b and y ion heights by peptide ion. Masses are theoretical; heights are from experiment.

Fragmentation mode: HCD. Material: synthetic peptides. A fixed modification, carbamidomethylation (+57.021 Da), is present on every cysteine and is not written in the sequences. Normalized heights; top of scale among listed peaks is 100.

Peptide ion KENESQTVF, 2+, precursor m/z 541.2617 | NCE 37
166.09 100 y1+
258.14 4 b2+
265.15 14 y2+
294.63 2 b5++
358.66 2 b6++
372.19 8 b3+
409.19 5 b7++
501.23 28 b4+
588.26 32 b5+
716.32 34 b6+
817.37 43 b7+
916.44 9 b8+

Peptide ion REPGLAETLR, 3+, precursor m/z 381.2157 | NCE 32
175.12 72 y1+
195.13 2 y3++
286.15 24 b2+
288.20 18 y2+
383.20 2 b3+
389.25 41 y3+
440.23 100 b4+
518.29 46 y4+
553.31 46 b5+
589.33 45 y5+
624.35 9 b6+
702.41 2 y6+

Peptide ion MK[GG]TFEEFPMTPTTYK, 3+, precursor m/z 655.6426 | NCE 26
147.11 3 y1+
305.17 2 y5++
310.18 1 y2+
355.69 2 y6++
374.19 2 b2+
376.18 2 b5++
411.22 2 y3+
440.70 8 b6++
469.74 100 y8++
514.23 4 b7++
543.27 12 y9++
609.32 25 y5+
622.30 4 b4+
710.37 31 y6+
751.34 9 b5+
841.41 28 y7+
880.39 60 b6+
938.47 99 y8+
1027.46 42 b7+
1085.53 3 y9+

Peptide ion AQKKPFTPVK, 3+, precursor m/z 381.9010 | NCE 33
147.11 71 y1+
172.12 7 y3++
200.10 28 b2+
246.18 25 y2+
328.20 6 b3+
343.23 100 y3+
344.71 10 y6++
444.28 28 y4+
591.35 14 y5+
688.40 89 y6+
801.46 6 b7+
816.50 13 y7+

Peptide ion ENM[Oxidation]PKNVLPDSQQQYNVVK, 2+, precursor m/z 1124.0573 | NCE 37
147.11 26 y1+
244.09 49 b2+
246.18 47 y2+
345.25 16 y3+
391.13 40 b3+
459.29 35 y4+
616.28 12 b5+
621.30 8 b11++
622.36 36 y5+
730.32 16 b6+
749.35 13 b13++
750.41 24 y6+
829.39 27 b7+
878.47 37 y7+
942.47 31 b8+
1093.56 32 y9+
1154.55 6 b10+
1208.59 7 y10+
1305.64 100 y11+
1418.73 21 y12+
1517.80 11 y13+
1631.84 10 y14+